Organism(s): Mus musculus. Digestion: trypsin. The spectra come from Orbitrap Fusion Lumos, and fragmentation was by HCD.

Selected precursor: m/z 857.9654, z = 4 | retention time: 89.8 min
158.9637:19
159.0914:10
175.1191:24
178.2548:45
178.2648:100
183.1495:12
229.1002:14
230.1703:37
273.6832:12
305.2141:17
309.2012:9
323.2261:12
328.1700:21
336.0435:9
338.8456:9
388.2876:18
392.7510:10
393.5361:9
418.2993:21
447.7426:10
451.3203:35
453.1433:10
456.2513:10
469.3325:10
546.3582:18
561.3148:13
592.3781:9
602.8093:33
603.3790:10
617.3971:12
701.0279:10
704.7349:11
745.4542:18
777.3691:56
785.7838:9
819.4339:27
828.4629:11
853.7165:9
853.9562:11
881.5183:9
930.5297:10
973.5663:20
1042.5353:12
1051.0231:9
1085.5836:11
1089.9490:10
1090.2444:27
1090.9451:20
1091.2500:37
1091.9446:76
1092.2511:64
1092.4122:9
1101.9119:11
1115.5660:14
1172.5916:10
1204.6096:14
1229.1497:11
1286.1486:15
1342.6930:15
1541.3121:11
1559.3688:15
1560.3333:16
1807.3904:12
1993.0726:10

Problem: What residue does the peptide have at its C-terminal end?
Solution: R = arginine.

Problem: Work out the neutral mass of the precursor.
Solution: The expression (m/z − 1.00728) × 4 evaluates to 3427.832 Da.

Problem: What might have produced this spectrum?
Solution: [TMTpro]-LQAQLDLIEK[TMTpro]DYADRETQELWSR (99%)

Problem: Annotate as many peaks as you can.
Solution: immonium W at 159.0914, y1 at 175.1191, tag ion at 305.2141, b1 at 418.2993, b2 at 546.3582, y4 at 561.3148, y9++ at 602.8093, b3 at 617.3971, y14+++ at 701.0279, b4 at 745.4542, y12++ at 777.3691, y17+++ at 819.4339, precursor-NH3++++ at 853.7165, b6 at 973.5663, b22+++ at 1085.5836, y15++ at 1115.5660, y9 at 1204.6096, y18++ at 1286.1486, y19++ at 1342.6930

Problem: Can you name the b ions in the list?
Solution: b1, b2, b3, b4, b6 and b22.